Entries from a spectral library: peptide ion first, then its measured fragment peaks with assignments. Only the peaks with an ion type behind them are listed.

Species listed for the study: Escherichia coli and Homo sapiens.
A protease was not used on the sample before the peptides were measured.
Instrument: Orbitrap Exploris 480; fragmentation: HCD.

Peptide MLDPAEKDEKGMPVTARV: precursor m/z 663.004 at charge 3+
141.102 39 "PA-28 internal";
169.097 65 "PA internal";
169.133 74 "PV-28 internal";
173.092 33 "TA internal";
197.129 42 "PV internal";
201.087 38 "AE internal";
213.087 35 "DP internal";
217.137 982 "a_2";
229.119 50 "LD internal";
245.132 247 "b_2";
284.124 38 "DPA internal";
298.139 70 "PAE internal";
321.700 235 "y_6^2+";
360.159 227 "b_3";
413.166 49 "DPAE internal";
426.237 47 "PAEK internal";
446.273 153 "y_4";
541.262 100 "PAEKD internal";
543.286 208 "y_15^3+";
545.342 97 "y_5";
581.629 55 "y_16^3+";
642.395 867 "y_6";
665.862 95 "y_12^2+";
670.302 71 "PAEKDE internal";
730.385 84 "y_13^2+";
765.900 149 "y_14^2+";
773.438 79 "y_7";
805.422 58 "y_15-18^2+";
814.427 999 "y_15^2+";
830.456 428 "y_8";
862.940 51 "y_16-18^2+";
863.441 59 "y_16-18^2+ iso1";
871.942 417 "y_16^2+";
900.415 59 "b_8";
928.482 125 "y_17^2+";
958.553 97 "y_9";
1087.595 107 "y_10";
1202.621 131 "y_11";
1214.573 31 "b_11";
1330.718 47 "y_12"
Reliability: high, 99%